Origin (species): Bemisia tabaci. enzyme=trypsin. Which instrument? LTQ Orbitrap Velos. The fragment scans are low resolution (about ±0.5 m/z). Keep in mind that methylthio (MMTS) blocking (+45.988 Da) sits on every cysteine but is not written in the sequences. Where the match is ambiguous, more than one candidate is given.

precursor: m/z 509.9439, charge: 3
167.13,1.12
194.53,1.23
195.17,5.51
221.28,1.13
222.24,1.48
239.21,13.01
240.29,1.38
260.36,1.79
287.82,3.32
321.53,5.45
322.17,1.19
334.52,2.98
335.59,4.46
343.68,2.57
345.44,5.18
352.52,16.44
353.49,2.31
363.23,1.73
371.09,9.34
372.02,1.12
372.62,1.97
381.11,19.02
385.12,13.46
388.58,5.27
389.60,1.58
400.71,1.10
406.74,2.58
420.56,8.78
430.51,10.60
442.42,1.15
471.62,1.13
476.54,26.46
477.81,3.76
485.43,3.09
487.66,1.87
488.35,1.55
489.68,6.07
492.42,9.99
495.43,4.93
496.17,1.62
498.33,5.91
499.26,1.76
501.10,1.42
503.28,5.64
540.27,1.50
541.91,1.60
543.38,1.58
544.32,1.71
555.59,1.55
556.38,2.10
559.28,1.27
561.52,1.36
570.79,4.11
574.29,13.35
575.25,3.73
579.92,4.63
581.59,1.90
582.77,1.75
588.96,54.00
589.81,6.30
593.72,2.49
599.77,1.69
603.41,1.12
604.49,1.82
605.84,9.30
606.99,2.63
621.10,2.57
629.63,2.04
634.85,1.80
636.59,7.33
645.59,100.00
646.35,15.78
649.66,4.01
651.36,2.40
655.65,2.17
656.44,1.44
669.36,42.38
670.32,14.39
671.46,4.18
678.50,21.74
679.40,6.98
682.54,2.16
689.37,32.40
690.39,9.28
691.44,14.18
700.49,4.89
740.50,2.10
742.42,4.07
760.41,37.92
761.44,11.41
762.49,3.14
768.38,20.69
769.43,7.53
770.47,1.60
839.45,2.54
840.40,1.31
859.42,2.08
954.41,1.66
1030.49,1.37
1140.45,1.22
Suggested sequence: THLPGYVADADKLK (confidence 0.99)
Modifications: none
Calculated mass: 1526.8093 Da
Mass error: +0.4 ppm
Share of listed intensity explained: 65%
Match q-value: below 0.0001
Neutral mass: 1526.810 Da
Explained peaks: 503.28 y4 | 574.29 y5 | 689.37 y6 | 760.41 y7 | 381.11 y7^2+ | 859.42 y8 | 430.51 y8^2+ | 588.96 y11^2+ | 645.59 y12^2+ | 476.54 y13^3+ | 239.21 b2 | 669.36 b6 | 768.38 b7 | 385.12 b7^2+ | 839.45 b8 | 420.56 b8^2+ | 477.81 b9^2+ | 570.79 b11^2+ | 691.44 b13^2+ | 556.38 y5-H2O | 742.42 y7-H2O | 651.36 b6-H2O | 575.25 y5 13C | 670.32 b6 13C | 690.39 y6 13C | 761.44 y7 13C | 769.43 b7 13C | 840.40 b8 13C